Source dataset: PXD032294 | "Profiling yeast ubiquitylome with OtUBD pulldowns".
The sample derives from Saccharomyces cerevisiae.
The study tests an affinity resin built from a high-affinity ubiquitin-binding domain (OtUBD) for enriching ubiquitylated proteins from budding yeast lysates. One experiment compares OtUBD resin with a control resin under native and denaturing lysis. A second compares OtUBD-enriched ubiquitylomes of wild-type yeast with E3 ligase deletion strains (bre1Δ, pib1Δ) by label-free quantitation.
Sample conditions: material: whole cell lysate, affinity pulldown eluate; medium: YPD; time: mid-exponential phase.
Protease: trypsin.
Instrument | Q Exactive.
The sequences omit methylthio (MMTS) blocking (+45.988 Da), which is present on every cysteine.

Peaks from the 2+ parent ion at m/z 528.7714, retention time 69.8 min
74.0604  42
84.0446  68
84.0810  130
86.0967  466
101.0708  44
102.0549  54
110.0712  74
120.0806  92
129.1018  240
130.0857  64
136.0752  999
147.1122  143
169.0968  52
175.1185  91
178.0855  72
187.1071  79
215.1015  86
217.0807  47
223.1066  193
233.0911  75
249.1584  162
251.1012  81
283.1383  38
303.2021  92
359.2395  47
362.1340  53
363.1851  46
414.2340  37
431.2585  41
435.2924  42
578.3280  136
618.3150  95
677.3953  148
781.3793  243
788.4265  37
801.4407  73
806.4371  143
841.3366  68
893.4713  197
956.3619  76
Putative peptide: YSEVFQGVK
How sure: 0.99
Modifications: none
Theoretical neutral mass: 1055.5288 Da
Error: -0.5 ppm
Bond coverage: 7 of 8
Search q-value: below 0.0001
Source protein: Casein kinase II subunit alpha (CKA1, P15790)
Position in protein: 51-59
Observed mass: 1055.528 Da
Peak assignments:
74.0604  42 n/a
84.0446  68 imm. E-18
84.0810  130 imm. K-17
86.0967  466 n/a
101.0708  44 imm. Q
102.0549  54 imm. E
110.0712  74 n/a
120.0806  92 imm. F
129.1018  240 y1-18
130.0857  64 y1-17
136.0752  999 imm. Y
147.1122  143 y1
169.0968  52 n/a
175.1185  91 n/a
178.0855  72 n/a
187.1071  79 n/a
215.1015  86 n/a
217.0807  47 int. SE
223.1066  193 a2
233.0911  75 b2-18
249.1584  162 n/a
251.1012  81 b2
283.1383  38 n/a
303.2021  92 y3
359.2395  47 n/a
362.1340  53 b3-18
363.1851  46 n/a
414.2340  37 y4-17
431.2585  41 y4
435.2924  42 n/a
578.3280  136 y5
618.3150  95 n/a
677.3953  148 y6
781.3793  243 n/a
788.4265  37 y7-18
801.4407  73 n/a
806.4371  143 y7
841.3366  68 n/a
893.4713  197 y8
956.3619  76 n/a